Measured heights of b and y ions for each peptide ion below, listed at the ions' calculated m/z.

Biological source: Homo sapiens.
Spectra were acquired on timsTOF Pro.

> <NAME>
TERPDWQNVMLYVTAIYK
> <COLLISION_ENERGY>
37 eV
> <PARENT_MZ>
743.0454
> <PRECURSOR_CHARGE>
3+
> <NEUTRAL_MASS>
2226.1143
# m/z, rel_int, Annotation
231.098, 49, b2
310.176, 41, y2
429.242, 31, y7^2+
457.212, 100, b7^2+
494.297, 43, y4
514.233, 55, b8^2+
563.767, 53, b9^2+
595.345, 40, y5
599.278, 54, b5
685.830, 45, b11^2+
694.413, 23, y6
785.358, 43, b6
857.477, 52, y7
913.416, 43, b7
970.561, 31, y8
1027.459, 37, b8
1101.601, 36, y9
1126.528, 74, b9
1200.670, 21, y10
1257.568, 15, b10
END

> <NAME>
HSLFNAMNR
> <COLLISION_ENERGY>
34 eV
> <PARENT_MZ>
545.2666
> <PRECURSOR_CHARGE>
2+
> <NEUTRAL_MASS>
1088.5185
# m/z, rel_int, Annotation
420.202, 100, y3
485.251, 85, b4
491.239, 75, y4
599.294, 35, b5
605.282, 80, y5
752.351, 85, y6
865.435, 50, y7
952.467, 75, y8
END

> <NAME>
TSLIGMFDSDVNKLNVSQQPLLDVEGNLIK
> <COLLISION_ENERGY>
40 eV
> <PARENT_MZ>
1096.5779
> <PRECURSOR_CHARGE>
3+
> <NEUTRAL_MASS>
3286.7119
# m/z, rel_int, Annotation
302.171, 78, b3
373.281, 54, y3
415.255, 68, b4
472.277, 57, b5
544.345, 62, y5
603.317, 22, b6
605.856, 77, y11^2+
669.885, 99, y12^2+
673.388, 37, y6
733.914, 63, y13^2+
750.385, 45, b7
772.456, 57, y7
777.430, 97, y14^2+
826.965, 69, y15^2+
865.412, 26, b8
867.940, 70, b16^2+
883.986, 54, y16^2+
887.483, 42, y8
911.456, 100, b17^2+
975.485, 70, b18^2+
1000.567, 55, y9
1004.576, 82, y18^2+
1039.515, 80, b19^2+
1210.704, 46, y11
1280.583, 24, b12
1308.173, 38, b24^2+
1338.763, 60, y12
1343.208, 82, y24^2+
1408.678, 15, b13
1437.239, 98, y26^2+
1635.805, 19, b15
END

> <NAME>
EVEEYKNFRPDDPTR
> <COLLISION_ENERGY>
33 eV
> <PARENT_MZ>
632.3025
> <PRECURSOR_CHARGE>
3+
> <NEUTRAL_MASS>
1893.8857
# m/z, rel_int, Annotation
358.161, 47, b3
373.219, 75, y3
488.246, 16, y4
559.273, 99, y9^2+
700.326, 56, y6
704.331, 72, b11^2+
704.852, 83, y11^2+
769.373, 50, y12^2+
833.895, 76, y13^2+
883.429, 100, y14^2+
END

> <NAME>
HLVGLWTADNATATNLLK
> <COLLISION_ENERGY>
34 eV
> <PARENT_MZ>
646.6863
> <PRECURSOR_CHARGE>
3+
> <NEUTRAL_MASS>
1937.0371
# m/z, rel_int, Annotation
260.197, 49, y2
350.219, 100, b3
487.324, 43, y4
520.324, 51, b5
588.372, 51, y5
659.409, 48, y6
706.404, 88, b6
760.456, 77, y7
807.451, 46, b7
993.515, 100, b9
END

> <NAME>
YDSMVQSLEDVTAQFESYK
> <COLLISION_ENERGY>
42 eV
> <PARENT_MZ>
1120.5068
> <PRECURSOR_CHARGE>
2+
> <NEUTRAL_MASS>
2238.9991
# m/z, rel_int, Annotation
397.208, 71, y3
497.170, 39, b4
526.251, 61, y4
596.238, 72, b5
673.319, 100, y5
724.297, 46, b6
801.378, 51, y6
811.329, 41, b7
872.415, 50, y7
924.413, 42, b8
973.463, 37, y8
1053.456, 22, b9
1187.558, 40, y10
1267.551, 28, b11
END

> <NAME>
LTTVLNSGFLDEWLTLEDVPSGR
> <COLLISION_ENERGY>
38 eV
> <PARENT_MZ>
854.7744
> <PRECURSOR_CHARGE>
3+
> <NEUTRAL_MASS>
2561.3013
# m/z, rel_int, Annotation
215.139, 100, b2
319.172, 76, y3
415.255, 61, b4
416.225, 82, y4
515.294, 16, y5
528.339, 66, b5
630.321, 50, y6
701.354, 54, y12^2+
759.363, 53, y7
872.447, 62, y8
917.455, 36, y16^2+
973.495, 12, y9
1401.701, 16, y12
1476.737, 40, b13
END

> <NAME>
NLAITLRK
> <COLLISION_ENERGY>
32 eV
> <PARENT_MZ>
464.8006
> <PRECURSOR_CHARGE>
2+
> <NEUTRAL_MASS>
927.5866
# m/z, rel_int, Annotation
299.171, 37, b3
412.255, 29, b4
416.298, 25, y3
517.346, 29, y4
630.430, 100, y5
701.467, 27, y6
814.551, 12, y7
END

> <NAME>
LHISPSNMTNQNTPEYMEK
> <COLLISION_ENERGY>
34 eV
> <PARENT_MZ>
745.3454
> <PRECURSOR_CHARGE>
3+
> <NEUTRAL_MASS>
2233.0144
# m/z, rel_int, Annotation
251.150, 76, b2
364.234, 53, b3
440.721, 98, b8^2+
570.255, 68, y9^2+
570.259, 66, y4
612.296, 71, b11^2+
627.277, 100, y10^2+
719.841, 39, b13^2+
749.394, 98, b7
796.355, 42, y6
880.435, 68, b8
892.385, 45, y15^2+
897.402, 61, y7
981.482, 67, b9
1011.445, 39, y8
1095.525, 25, b10
1139.504, 57, y9
1253.547, 70, y10
1337.627, 37, b12
END

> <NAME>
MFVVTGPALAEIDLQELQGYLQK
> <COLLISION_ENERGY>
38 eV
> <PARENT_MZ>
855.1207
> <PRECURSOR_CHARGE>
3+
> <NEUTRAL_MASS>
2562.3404
# m/z, rel_int, Annotation
551.319, 100, y4
608.340, 48, y5
635.322, 46, b6
736.399, 39, y6
803.412, 16, b8
END